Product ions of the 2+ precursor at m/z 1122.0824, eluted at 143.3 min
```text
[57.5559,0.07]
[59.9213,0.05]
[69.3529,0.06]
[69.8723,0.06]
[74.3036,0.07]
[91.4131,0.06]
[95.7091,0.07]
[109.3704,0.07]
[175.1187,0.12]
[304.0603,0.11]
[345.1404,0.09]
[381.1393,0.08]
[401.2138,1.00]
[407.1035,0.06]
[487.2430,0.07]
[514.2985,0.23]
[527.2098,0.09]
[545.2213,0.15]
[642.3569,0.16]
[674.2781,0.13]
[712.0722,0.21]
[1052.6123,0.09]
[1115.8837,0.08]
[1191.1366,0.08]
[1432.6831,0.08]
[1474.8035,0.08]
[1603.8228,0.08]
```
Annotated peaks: 175.1187 -> y1 +R, 401.2138 -> y3 +PE, 514.2985 -> y4 +L, 642.3569 -> y5 +Q, 1052.6123 -> y9, 545.2213 -> b5, 527.2098 -> b5-H2O, 674.2781 -> b6-H2O, 345.1404 -> int(SEQ)
Rank 1: EASEQFSADLLPSLLQLPER
How sure: 90%
Molecular formula: C99H159N25O34
Mass error: +0.9 ppm
Cleavages seen: 6 of 19
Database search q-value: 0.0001
From protein: Saccharopine dehydrogenase [NAD(+), L-lysine-forming] (CNAG_06849, J9VJI8)
Organism: Cryptococcus neoformans
Observed mass: 2242.150 Da
Residues whose order the peaks leave open: E1-Q5, F6-L11, P12-L15, P18-E19

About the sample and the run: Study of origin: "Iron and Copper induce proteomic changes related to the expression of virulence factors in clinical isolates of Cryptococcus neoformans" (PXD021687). Sample from Cryptococcus neoformans VNI. The sample: strain: clinical isolate 2807 (VNI); material: cytoplasmic protein extract of yeast cells; medium: minimal medium. Protease for the digest: trypsin. The spectra were recorded on Q Exactive HF.